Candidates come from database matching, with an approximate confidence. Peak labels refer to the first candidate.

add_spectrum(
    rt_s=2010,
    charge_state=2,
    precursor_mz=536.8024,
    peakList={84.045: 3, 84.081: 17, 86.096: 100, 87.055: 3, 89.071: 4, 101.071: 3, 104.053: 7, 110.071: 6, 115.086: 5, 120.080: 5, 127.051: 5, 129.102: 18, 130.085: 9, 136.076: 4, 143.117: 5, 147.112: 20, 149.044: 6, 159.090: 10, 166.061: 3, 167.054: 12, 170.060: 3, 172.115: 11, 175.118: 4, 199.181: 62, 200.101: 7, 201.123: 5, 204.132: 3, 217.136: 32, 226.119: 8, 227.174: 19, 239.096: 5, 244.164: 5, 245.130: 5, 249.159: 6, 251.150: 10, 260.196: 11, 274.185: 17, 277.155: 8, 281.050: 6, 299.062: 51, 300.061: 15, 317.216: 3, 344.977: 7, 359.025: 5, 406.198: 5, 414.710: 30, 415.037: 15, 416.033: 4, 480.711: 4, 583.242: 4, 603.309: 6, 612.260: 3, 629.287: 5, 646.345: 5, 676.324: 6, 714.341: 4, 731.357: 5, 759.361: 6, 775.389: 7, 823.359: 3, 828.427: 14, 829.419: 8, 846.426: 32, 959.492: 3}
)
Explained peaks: 147.112 (y1 +K) | 317.216 (y3 +VA) | 646.345 (y6 +NTN) | 775.389 (y7 +E) | 846.426 (y8 +A) | 227.174 (b2 +II) | 129.102 (y1-H2O) | 130.085 (y1-NH3) | 201.123 (y2-NH3) | 414.710 (y8-H2O++) | 199.181 (a2) | 84.045 (imm(E-H2O)) | 84.081 (imm(K-NH3)) | 86.096 (imm(L/I)) | 87.055 (imm(N))
Possible sequences:
* IIAENTNVAK (99%)
Modifications: none | Theoretical neutral mass: 1071.5924 Da | Precursor error: -2.0 ppm | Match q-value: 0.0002 | From protein: Polyamine N-acetyltransferase 1 (PAA1, Q12447)

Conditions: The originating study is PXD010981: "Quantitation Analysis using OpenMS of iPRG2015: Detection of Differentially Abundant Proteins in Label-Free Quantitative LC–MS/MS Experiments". The specimen is from Saccharomyces cerevisiae. Conditions of this sample: strain: S288c (ATCC 204508); material: tryptic digest of whole cells with spiked-in protein digests; spike-in mixture: sample 1. Cleavage enzyme: trypsin. Tandem mass spectra were obtained on Q Exactive by means of HCD fragmentation.